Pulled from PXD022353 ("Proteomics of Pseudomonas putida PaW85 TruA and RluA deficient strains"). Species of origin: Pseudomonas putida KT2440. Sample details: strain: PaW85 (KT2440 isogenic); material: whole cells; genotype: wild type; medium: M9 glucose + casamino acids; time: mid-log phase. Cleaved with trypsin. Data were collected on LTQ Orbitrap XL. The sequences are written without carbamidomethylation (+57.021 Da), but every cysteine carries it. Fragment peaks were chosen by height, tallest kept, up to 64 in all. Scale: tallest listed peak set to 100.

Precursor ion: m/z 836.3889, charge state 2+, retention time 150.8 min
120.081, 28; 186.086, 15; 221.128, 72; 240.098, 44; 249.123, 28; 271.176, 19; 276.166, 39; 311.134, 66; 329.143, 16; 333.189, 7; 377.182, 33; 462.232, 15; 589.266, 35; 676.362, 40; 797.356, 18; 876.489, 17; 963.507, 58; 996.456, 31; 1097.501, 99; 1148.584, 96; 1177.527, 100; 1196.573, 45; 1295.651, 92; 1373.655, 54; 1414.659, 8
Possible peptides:
* EQAFVTAQGYWDTR (confident)
Chemical formula: C75H106N20O24
Monoisotopic mass: 1670.7689 Da
Precursor error: -3.4 ppm
Backbone bonds with an ion: 7 of 13
From protein: Glycosyl transferase (PP_3997, Q88FT5)
Protein positions: 316-329
Taxon: Pseudomonas putida
Order taken from the database: E1-Q2, A7-Q8, G9-D12, T13-R14
Marked peaks: y2 = 276.166; y6 = 797.356; y8 = 996.456; y9 = 1097.501; y10 = 1196.573; y12 = 1414.659; b3 = 329.143; b2-H2O = 240.098; b3-H2O = 311.134; imm F = 120.081
Probably co-isolated: TFQFGQSTVTLETGR [z=2] - b2 = 249.123; y3 = 333.189; b3 = 377.182; y4 = 462.232; y6 = 676.362; y9 = 963.507; y11 = 1148.584; y12 = 1295.651